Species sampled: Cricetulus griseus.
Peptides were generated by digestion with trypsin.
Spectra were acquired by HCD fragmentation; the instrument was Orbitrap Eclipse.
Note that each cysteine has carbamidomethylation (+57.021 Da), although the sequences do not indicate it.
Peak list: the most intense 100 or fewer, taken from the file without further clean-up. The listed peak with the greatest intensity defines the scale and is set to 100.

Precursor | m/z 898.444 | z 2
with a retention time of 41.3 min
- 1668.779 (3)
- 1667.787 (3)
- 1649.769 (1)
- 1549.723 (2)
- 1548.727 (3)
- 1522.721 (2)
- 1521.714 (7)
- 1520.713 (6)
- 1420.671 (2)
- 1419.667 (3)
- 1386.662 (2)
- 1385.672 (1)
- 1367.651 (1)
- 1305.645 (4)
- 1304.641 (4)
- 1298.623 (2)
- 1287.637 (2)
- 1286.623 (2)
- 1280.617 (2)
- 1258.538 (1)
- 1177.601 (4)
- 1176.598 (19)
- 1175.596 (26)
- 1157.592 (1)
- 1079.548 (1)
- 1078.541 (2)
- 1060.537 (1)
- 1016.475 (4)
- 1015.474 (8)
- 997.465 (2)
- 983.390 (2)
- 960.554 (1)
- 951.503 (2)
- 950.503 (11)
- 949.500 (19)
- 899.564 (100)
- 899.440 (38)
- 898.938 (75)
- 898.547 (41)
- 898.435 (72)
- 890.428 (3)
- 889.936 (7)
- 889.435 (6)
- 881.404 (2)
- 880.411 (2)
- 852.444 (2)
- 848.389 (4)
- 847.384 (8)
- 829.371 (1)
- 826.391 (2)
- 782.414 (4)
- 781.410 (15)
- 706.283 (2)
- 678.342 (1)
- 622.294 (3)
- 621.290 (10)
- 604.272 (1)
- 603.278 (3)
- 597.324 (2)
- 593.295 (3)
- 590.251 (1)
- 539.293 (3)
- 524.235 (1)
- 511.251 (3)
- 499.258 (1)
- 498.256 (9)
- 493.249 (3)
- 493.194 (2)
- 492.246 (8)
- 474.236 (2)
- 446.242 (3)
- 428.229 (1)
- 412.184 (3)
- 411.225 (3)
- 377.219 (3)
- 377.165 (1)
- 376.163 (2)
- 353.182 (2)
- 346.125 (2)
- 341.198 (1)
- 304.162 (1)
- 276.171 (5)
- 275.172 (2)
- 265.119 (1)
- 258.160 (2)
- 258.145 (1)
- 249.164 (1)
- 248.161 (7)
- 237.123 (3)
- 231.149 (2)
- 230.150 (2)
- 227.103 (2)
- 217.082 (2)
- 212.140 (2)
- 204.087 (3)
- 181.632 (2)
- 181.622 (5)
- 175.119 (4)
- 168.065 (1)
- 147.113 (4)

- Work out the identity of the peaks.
  147.11 = y1+ +K; 248.16 = y2+ +T; 411.23 = y3+ +Y; 498.26 = y4+ +S; 597.32 = y5+ +V; 781.41 = y7+ +PS; 852.44 = y8+ +A; 949.50 = y9+ +P; 1078.54 = y10+ +E; 1175.60 = y11+ +P; 1304.64 = y12+ +E; 1419.67 = y13+ +D; 1520.71 = y14+ +T; 1667.79 = y15+ +F; 276.17 = b2+ +KF; 377.22 = b3+ +T; 492.25 = b4+ +D; 621.29 = b5+ +E; 847.38 = b7+ +PE; 1015.47 = b9+ +PA; 1298.62 = b12+ +PSV; 1385.67 = b13+ +S; 1548.73 = b14+ +Y; 1649.77 = b15+ +T; 230.15 = y2-H2O+; 1060.54 = y10-H2O+; 1157.59 = y11-H2O+; 1286.62 = y12-H2O+; 258.16 = b2-H2O+; 474.24 = b4-H2O+; 603.28 = b5-H2O+; 829.37 = b7-H2O+; 997.47 = b9-H2O+; 1280.62 = b12-H2O+; 1367.65 = b13-H2O+; 593.30 = a5+; 889.44 = p-H2O++; 889.94 = p-NH3++; 217.08 = int(TD); 227.10 = int(EP); 237.12 = int(YT-CO); 265.12 = int(YT); 346.13 = int(TDE); 353.18 = int(PAPS); 493.19 = int(FTDE); 249.16 = y2+ M+1; 493.25 = b4+ M+1; 499.26 = y4+ M+1; 622.29 = b5+ M+1; 782.41 = y7+ M+1; 848.39 = b7+ M+1; 950.50 = y9+ M+1; 951.50 = y9+ M+2; 1016.48 = b9+ M+1; 1079.55 = y10+ M+1; 1176.60 = y11+ M+1; 1177.60 = y11+ M+2; 1287.64 = y12-H2O+ M+1; 1305.65 = y12+ M+1; 1420.67 = y13+ M+1; 1521.71 = y14+ M+1; 1522.72 = y14+ M+2; 1549.72 = b14+ M+1; 1668.78 = y15+ M+1

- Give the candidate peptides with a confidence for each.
  KFTDEPEPAPSVSYTK
Conf.: near certain
Close rivals: none close

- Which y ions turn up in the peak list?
  y1, y2, y3, y4, y5, y7, y8, y9, y10, y11, y12, y13, y14 and y15.

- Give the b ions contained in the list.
  b2, b3, b4, b5, b7, b9, b12, b13, b14 and b15.